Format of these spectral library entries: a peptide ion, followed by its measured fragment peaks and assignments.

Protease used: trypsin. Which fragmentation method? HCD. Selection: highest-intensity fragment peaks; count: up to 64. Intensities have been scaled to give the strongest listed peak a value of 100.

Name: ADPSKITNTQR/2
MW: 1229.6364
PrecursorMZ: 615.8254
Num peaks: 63
127.20 1
129.10 30
130.09 4
141.07 2
147.11 7
157.10 3 internal PS-CO
159.08 2 a2
173.13 4
175.12 7 y1
185.09 9 internal PS
187.07 4 b2
197.16 1
198.73 2
201.12 1
216.13 5 internal SK
226.12 1
242.19 1 internal KI
284.13 1 b3
295.18 1 internal PSK-H2O
313.19 16 internal PSK
353.15 1 b4-H2O
371.16 1 b4
385.22 4
385.73 10
404.23 2 y3
408.26 1
426.27 9 internal PSKI
430.75 14 y7++
431.26 1
474.27 12 y8++
479.26 2
513.79 7 y9-H2O++
514.28 7 y9-NH3++
515.78 4
518.27 6 y4
522.79 100 y9++
558.29 2
559.25 1
580.31 5 y10++
583.28 2
583.79 1
584.27 1
598.29 1
606.30 6
606.80 7
612.33 4 b6
619.32 38 y5
732.25 2
732.40 43 y6
773.42 4
780.41 1
802.39 1
860.49 12 y7
902.46 7
914.38 2
917.42 3
947.53 17 y8
987.52 1
1030.54 4
1031.53 1
1044.57 8 y9
1084.53 2
1103.52 1
Posterior probability: 99%

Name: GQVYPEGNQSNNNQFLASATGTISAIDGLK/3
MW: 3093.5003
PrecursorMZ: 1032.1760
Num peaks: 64
120.08 14 immonium F
129.10 7 y1-H2O
130.09 6 y1-NH3
136.08 13 immonium Y
147.11 12 y1
169.06 7 b2-NH3
186.09 76 b2
261.16 5 internal FL
285.16 100 b3
317.22 20 y3
349.15 7
390.17 9 internal YPE
403.20 11
420.22 20 a4
431.19 6 b4-NH3
432.25 17 y4
448.22 35 b4
454.23 11
526.22 5 internal PEGNQ
545.33 10 y5
615.76 6
616.37 16 y6
623.76 5
674.32 6 b6
697.28 7
703.40 37 y7
765.83 13
816.49 14 y8
829.37 5
830.85 5
839.36 13
841.35 5
845.38 5 b8
917.53 19 y9
952.44 11
955.39 7
972.40 6
973.44 7 b9
974.56 55 y10
983.44 7
1016.44 40
1047.45 18
1057.60 7 y11-H2O
1066.42 8
1075.60 61 y11
1083.44 22
1128.64 5 y12-H2O
1146.64 21 y12
1202.52 5
1213.48 9
1215.66 12 y13-H2O
1230.51 14
1233.67 37 y13
1286.70 12 y14-H2O
1304.71 35 y14
1306.67 6
1315.15 5 y26-H2O++
1315.64 10 y26-NH3++
1324.15 6 y26++
1326.58 5
1343.59 7
1414.64 5
1417.79 13 y15
1564.86 6 y16
Posterior probability: 99%

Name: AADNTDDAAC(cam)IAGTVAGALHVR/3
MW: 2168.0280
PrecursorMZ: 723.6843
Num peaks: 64
120.08 52
126.94 10
129.10 51
133.04 20 immonium C(cam)
136.08 64
143.08 48 b2
147.11 22
157.13 23 internal IA-CO
173.13 16 internal TV-CO
175.12 33 y1
185.13 16 internal IA
185.16 44
197.05 14
199.18 13
201.12 16 internal TV
212.10 10
213.16 25
215.14 11
216.10 28 internal NT
228.13 11 internal VAG
230.08 18 internal DN
233.16 10
244.16 16
258.11 25 b3
274.19 13 y2
303.18 9
329.18 14 internal AGTV
335.13 22
362.21 14 y7++
411.25 30 y3
524.33 20 y4
595.36 14 y5
652.39 91 y6
662.86 12 y13++
686.22 10 b7-NH3
692.36 15
698.37 12 y14++
758.38 14
764.43 12
791.40 11 y16++
793.41 34
799.51 14
822.50 55 y8
828.30 12 b9-NH3
832.38 17
848.92 17 y17++
870.47 12
899.94 12
906.49 39
923.55 28 y9
945.47 13
962.53 21 y10-H2O
976.49 13
980.56 100 y10
988.34 13 b10-NH3
1005.34 10 b10
1019.56 13
1033.59 19 y11-H2O
1051.60 88 y11
1164.69 28 y12
1179.53 11
1234.68 29
1235.66 11
1324.69 16 y13
Posterior probability: 99%

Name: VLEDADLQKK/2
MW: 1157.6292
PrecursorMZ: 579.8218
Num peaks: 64
120.08 3
126.93 4
129.10 29 y1-H2O
130.09 10 y1-NH3
136.08 3
143.12 3
147.11 17 y1
174.09 2
175.12 2
185.16 100 a2
197.84 6
202.08 3
213.16 42 b2
215.14 7 internal LE-CO
218.15 14
226.08 3
226.12 2
230.15 2
239.15 3
240.13 3
242.15 3 internal LQ
243.13 8 internal LE
244.09 2
244.17 3
257.16 2 internal QK
275.21 11 y2
349.69 3
358.16 3 internal LED
385.25 2 y3-H2O
403.27 4 y3
413.13 3
415.18 3 internal DADL
464.74 22 y8-H2O++
473.74 13 y8++
516.35 15 y4
526.22 3
526.30 6
530.29 31 y9++
530.77 8
544.22 7
551.28 4
552.27 4
552.61 3
573.60 10
573.94 6
583.28 3
631.37 8 y5
658.83 8
672.28 3
687.31 2
690.83 4
702.41 20 y6
719.34 7
747.37 3
751.33 3
800.39 2
817.44 50 y7
869.38 6
911.43 3
928.47 24 y8-H2O
930.50 6
946.48 99 y8
956.42 3
1059.56 19 y9
Posterior probability: 99%

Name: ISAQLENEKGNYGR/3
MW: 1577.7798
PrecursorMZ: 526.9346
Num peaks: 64
120.08 6
129.10 33
131.08 12 internal SA-CO
136.08 20 immonium Y
143.12 4
145.06 4
147.11 5
159.08 20 internal SA
173.13 46 a2
175.12 14 y1
183.08 5
183.11 19 b2-H2O
198.65 3
199.18 5
200.10 31 internal AQ
201.12 31 b2
215.14 4
232.14 4 y2
240.13 6
283.14 6
287.14 20 internal SAQ
347.69 4 y6++
359.19 3
395.20 4 y3
398.21 4
400.22 6 b4
417.70 4
469.22 13 y8++
494.76 4
524.74 11 y9-H2O++
525.24 5 y9-NH3++
533.75 17 y9++
566.27 48 y5
590.29 57 y10++
622.77 4
630.37 5
631.78 4
632.28 4
634.79 5
636.81 4
645.32 19 y11-H2O++
645.81 40 y11-NH3++
654.32 19 y11++
672.33 5
689.72 4
689.84 60 y12++
694.37 50 y6
695.36 11
724.34 6 y13-H2O++
724.84 15 y13-NH3++
725.33 6
733.35 100 y13++
738.34 5
795.42 4
823.40 12 y7
852.39 3
882.39 4
920.42 5 y8-NH3
937.45 36 y8
1048.48 4 y9-H2O
1049.45 13 y9-NH3
1066.50 39 y9
1162.54 4 y10-NH3
1179.57 32 y10
Posterior probability: 99%

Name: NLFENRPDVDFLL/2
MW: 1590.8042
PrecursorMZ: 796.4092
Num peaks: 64
120.08 100 immonium F
129.10 21
132.10 7 y1
136.08 17
147.11 15
169.13 7
171.11 7
175.12 7
183.11 12
183.15 8
185.09 8 internal PD-CO
187.11 4
197.13 7
199.18 7
200.14 77 a2
201.12 9
211.14 6
213.09 8 internal PD
215.14 7
228.13 35 b2
233.17 12 internal LF-CO
235.11 6 internal DF-CO
245.19 25 y2
261.16 8 internal LF
263.10 12 internal DF
277.12 4 internal FE
303.40 28
330.09 6
375.20 18 b3
427.18 7 internal PDVD
487.22 7 b4-NH3
499.19 7
572.34 15
591.78 4 b10-H2O++
600.78 14 b10++
619.28 8
660.33 7
674.33 7 b11++
685.85 14
697.32 6
732.38 7
774.39 15 b6
789.38 15
799.38 10
826.37 19
961.51 6
973.44 43
974.43 12
986.47 16 b8
1077.53 10
1085.53 8 b9
1086.52 9
1088.56 9 y9
1092.51 4
1096.51 6
1120.50 15
1183.53 12 b10-NH3
1200.56 87 b10
1217.63 16 y10
1218.61 9
1233.58 9
1319.63 7 a11
1347.63 46 b11
1364.68 32 y11
Posterior probability: 99%